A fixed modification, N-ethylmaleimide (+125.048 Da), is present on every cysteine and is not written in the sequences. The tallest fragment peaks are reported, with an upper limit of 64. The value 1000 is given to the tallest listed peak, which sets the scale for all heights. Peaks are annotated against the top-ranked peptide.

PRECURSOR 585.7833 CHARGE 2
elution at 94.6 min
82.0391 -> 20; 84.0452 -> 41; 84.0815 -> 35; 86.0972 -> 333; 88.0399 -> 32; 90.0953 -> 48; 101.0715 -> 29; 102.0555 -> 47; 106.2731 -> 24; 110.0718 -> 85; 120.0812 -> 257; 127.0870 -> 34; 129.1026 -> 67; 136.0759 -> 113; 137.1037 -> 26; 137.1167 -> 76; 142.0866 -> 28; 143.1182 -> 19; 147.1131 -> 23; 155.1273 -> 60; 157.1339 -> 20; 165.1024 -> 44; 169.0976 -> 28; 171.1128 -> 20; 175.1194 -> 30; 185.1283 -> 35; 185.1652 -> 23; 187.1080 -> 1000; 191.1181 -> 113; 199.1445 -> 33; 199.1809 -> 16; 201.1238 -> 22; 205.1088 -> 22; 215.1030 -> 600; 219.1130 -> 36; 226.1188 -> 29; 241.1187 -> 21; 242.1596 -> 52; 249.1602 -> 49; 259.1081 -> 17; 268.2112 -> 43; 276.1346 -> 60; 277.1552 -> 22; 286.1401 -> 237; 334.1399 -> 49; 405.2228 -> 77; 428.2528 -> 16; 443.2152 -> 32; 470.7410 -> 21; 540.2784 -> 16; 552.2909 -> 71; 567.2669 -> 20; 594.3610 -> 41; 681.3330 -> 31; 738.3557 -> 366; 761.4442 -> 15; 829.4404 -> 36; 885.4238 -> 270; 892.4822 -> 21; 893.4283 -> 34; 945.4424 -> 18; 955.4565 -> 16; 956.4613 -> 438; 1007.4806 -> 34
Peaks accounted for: y1+ at 155.1273, y2+ at 242.1596, y3+ at 405.2228, y4+ at 552.2909, y5+ at 681.3330, y6+ at 738.3557, y7+ at 885.4238, y7++ at 443.2152, y8+ at 956.4613, b2+ at 215.1030, b3+ at 286.1401, y1-H2O+ at 137.1167, a1+ at 88.0399, a2+ at 187.1080, int VA-CO at 143.1182, int VA at 171.1128, int AF-CO at 191.1181, int AF at 219.1130, int AFG at 276.1346, int FGE at 334.1399, imm(E-H2O) at 84.0452, imm(E) at 102.0555, imm(F) at 120.0812, imm(Y) at 136.0759
Top hit: DVAFGEFYSK[Label:13C(6)15N(2)] (prob. 99%)
Modifications: a heavy SILAC label on K10
Mass error: +3.1 ppm
Share of listed intensity explained: 73%
Backbone bonds with an ion: 8 of 9
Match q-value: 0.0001

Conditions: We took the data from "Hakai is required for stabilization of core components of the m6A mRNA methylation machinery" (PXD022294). The sample material stems from Drosophila melanogaster. Sample conditions: strain: S2R+; material: cells; silac mix: Hakai knockdown (heavy) vs lacZ control knockdown (light), forward. For digestion, trypsin was used. Mass spectrometer Q Exactive Plus, fragmentation HCD.